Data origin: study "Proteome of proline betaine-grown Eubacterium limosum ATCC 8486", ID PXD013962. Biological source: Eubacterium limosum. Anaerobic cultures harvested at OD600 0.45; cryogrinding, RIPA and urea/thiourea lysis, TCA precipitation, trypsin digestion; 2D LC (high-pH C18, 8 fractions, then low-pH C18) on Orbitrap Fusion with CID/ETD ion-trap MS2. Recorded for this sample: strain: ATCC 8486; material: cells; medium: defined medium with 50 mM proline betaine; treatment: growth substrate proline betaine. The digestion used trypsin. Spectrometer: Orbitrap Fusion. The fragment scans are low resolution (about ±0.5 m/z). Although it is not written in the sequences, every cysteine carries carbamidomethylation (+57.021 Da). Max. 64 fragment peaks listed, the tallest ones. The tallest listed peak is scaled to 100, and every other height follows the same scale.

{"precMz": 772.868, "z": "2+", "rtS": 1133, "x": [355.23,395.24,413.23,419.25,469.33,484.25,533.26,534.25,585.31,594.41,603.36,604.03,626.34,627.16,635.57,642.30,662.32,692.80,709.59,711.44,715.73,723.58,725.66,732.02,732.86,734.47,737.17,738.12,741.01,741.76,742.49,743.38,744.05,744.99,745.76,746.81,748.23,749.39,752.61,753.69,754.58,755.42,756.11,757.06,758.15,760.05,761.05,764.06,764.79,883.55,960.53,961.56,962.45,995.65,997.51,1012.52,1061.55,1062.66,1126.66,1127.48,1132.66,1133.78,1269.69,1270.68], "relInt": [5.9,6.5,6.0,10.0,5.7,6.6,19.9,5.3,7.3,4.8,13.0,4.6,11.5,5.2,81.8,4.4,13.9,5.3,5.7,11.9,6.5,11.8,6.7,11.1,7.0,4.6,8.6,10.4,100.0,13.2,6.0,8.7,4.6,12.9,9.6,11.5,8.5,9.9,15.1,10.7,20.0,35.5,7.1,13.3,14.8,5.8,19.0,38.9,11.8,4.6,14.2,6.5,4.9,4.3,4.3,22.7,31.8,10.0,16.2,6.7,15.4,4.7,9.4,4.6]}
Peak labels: y3 +PM[Oxidation]R at 419.25; y4 +N at 533.26; y5 +E at 662.32; y8 +GQL at 960.53; y9 +T at 1061.55; y10 +A at 1132.66; y11 +H at 1269.69; y11(2+) at 635.57; b3 +FQH at 413.23; b4 +A at 484.25; b5 +T at 585.31; b6 +G at 642.30; b8 +QL at 883.55; b9 +E at 1012.52; b10 +N at 1126.66; y11-H2O(2+) at 626.34; b3-H2O at 395.24; a7 at 742.49; precursor-H2O(2+) at 764.06; y4 13C at 534.25; y8 13C at 961.56; y9 13C at 1062.66; b10 13C at 1127.48; y10 13C at 1133.78; y11 13C at 1270.68
ID: FQHATGQLENPM[Oxidation]R, 99%
PTMs: oxidation on M12; Elemental formula: C65H101N21O21S; Intensity explained: 43%; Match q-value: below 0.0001; From protein: Large ribosomal subunit protein uL29 (rpmC, A0AAC9QT62); Taxon: Eubacterium limosum; Precursor neutral mass: 1543.721 Da; Residues the ladder does not order: F1-Q2, Q7-L8, P11-R13